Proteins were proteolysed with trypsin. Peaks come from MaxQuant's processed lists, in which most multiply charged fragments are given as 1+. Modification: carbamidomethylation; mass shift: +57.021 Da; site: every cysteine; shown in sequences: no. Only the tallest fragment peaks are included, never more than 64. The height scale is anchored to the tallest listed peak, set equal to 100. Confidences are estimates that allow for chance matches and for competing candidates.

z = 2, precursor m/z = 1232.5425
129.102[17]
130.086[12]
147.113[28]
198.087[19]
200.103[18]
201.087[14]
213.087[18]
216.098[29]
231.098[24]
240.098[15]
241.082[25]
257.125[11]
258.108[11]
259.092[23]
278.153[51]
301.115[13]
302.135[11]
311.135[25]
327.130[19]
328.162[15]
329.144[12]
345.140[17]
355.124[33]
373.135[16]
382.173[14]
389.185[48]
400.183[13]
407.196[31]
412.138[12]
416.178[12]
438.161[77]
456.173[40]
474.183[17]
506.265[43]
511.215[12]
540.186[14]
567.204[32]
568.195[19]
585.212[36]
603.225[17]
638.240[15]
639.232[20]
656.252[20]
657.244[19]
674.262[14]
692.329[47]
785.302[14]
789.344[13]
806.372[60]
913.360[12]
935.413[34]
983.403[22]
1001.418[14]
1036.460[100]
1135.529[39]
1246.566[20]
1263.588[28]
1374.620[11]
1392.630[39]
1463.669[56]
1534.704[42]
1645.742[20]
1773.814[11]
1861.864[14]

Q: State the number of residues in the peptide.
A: Peptide length = 22 residues.

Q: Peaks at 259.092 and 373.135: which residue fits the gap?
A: The observed gap, 114.043, agrees with the residue mass of asparagine (N), 114.043.

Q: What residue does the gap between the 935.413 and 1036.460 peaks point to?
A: Gap 101.047: threonine (T), residue mass 101.048.

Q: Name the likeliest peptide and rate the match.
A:
- EENTEAQQAAEQVTENGEVEMK - firm, 99%

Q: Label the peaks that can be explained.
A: y1-H2O at 129.10 | y1-NH3 at 130.09 | y1 at 147.11 | NT-H2O internal at 198.09 | AQ internal at 200.10 | EA internal at 201.09 | NT internal at 216.10 | a2 at 231.10 | EQ-H2O internal at 240.10 | b2-H2O at 241.08 | QQ internal at 257.13 | EQ internal at 258.11 | b2 at 259.09 | y2 at 278.15 | ENG internal at 301.12 | TEA internal at 302.14 | EAQ-H2O internal at 311.14 | AQQ internal at 328.16 | EAQ internal at 329.14 | a3 at 345.14 | b3-H2O at 355.12 | b3 at 373.14 | y3-H2O at 389.19 | QAAE internal at 400.18 | y3 at 407.20 | NTEA internal at 416.18 | b4-H2O at 456.17 | b4 at 474.18 | y4 at 506.27 | b5-H2O at 585.21 | b5 at 603.23 | b6-H2O at 656.25 | b6 at 674.26 | y6 at 692.33 | b7-NH3 at 785.30 | y7-NH3 at 789.34 | y7 at 806.37 | b8-NH3 at 913.36 | y8 at 935.41 | b9-H2O at 983.40 | b9 at 1001.42 | y9 at 1036.46 | y10 at 1135.53 | y11-NH3 at 1246.57 | y11 at 1263.59 | y12-H2O at 1374.62 | y12 at 1392.63 | y13 at 1463.67 | y14 at 1534.70 | y15-NH3 at 1645.74 | y17 at 1861.86

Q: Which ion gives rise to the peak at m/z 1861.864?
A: The ion at m/z 1861.864 is y17, corresponding to the last 17 residues (AQQAAEQVTENGEVEMK), charge 1+.